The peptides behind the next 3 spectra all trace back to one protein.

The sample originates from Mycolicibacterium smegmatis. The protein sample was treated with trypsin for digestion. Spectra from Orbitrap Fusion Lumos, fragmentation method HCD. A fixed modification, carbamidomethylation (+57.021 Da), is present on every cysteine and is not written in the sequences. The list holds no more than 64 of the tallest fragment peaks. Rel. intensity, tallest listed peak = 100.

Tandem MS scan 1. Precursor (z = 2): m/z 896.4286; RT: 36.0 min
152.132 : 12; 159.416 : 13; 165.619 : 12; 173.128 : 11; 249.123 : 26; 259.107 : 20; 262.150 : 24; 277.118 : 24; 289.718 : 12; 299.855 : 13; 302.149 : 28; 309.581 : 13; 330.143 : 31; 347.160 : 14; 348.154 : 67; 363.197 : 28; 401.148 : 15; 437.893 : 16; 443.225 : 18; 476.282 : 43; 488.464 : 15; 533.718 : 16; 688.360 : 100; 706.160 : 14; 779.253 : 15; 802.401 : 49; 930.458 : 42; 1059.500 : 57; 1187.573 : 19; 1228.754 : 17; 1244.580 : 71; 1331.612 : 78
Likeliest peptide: EFALSGQEQNPDLTSR (0.99)
Annotated peaks: 249.123 is a2; 259.107 is b2-H2O; 262.150 is y2; 277.118 is b2; 330.143 is b3-H2O; 348.154 is b3; 363.197 is y3; 443.225 is b4-H2O; 476.282 is y4; 688.360 is y6; 802.401 is y7; 930.458 is y8; 1059.500 is y9; 1244.580 is y11; 1331.612 is y12

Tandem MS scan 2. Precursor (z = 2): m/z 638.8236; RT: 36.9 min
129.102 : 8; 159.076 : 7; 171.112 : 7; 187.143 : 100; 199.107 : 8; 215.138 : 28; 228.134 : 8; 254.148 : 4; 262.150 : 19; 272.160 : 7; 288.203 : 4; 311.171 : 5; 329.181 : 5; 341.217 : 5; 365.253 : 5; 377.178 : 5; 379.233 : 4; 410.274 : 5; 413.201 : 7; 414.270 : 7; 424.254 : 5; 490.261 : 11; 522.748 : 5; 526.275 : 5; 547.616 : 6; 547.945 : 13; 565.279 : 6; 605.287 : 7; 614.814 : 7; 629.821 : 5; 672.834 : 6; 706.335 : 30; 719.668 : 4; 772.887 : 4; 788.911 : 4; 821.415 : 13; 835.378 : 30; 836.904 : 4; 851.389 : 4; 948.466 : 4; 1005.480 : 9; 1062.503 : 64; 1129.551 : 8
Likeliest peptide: TLGGLETDLDSR (0.99)
Annotated peaks: 171.112 is internal LG; 187.143 is a2; 215.138 is b2; 228.134 is internal LGG; 254.148 is b3-H2O; 262.150 is y2; 272.160 is b3; 311.171 is b4-H2O; 329.181 is b4; 341.217 is internal LGGL; 377.178 is y3; 424.254 is b5-H2O; 490.261 is y4; 522.748 is y10-H2O++; 605.287 is y5; 629.821 is precursor-H2O++; 706.335 is y6; 835.378 is y7; 948.466 is y8; 1005.480 is y9; 1062.503 is y10

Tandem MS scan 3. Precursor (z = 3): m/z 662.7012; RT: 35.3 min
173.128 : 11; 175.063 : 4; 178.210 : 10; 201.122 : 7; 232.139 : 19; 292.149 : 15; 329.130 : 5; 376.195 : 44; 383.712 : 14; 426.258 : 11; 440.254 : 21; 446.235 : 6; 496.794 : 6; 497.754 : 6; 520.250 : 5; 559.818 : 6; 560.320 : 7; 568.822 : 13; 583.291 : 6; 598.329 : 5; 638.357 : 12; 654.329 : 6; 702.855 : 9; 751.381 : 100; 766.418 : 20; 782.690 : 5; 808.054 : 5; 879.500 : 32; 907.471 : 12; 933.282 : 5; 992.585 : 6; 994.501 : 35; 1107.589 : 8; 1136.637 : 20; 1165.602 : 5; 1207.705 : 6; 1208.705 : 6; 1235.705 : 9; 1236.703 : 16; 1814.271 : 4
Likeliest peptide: LGRVPDQLISGVPAHVDGR (0.99)
Annotated peaks: 173.128 is internal IS-CO; 201.122 is internal IS; 232.139 is y2; 292.149 is y5++; 376.195 is y7++; 383.712 is b7++; 440.254 is b8++; 446.235 is y4; 496.794 is b9++; 497.754 is y10++; 520.250 is internal PAHVD; 559.818 is b11-H2O++; 560.320 is b11-H2O++ 13C; 568.822 is b11++; 583.291 is y5; 638.357 is b6; 654.329 is y6; 751.381 is y7; 766.418 is b7; 879.500 is b8; 907.471 is y9; 992.585 is b9; 994.501 is y10; 1107.589 is y11; 1136.637 is b11; 1207.705 is a12; 1208.705 is a12 13C; 1235.705 is b12

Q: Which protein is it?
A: KsdD-like steroid dehydrogenase MSMEG_5835 (MSMEG_5835, A0R4H4).

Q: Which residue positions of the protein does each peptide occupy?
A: LGRVPDQLISGVPAHVDGR (237-255), EFALSGQEQNPDLTSR (347-362), TLGGLETDLDSR (480-491).

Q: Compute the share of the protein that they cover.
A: Covered residues: 47/547 (9%).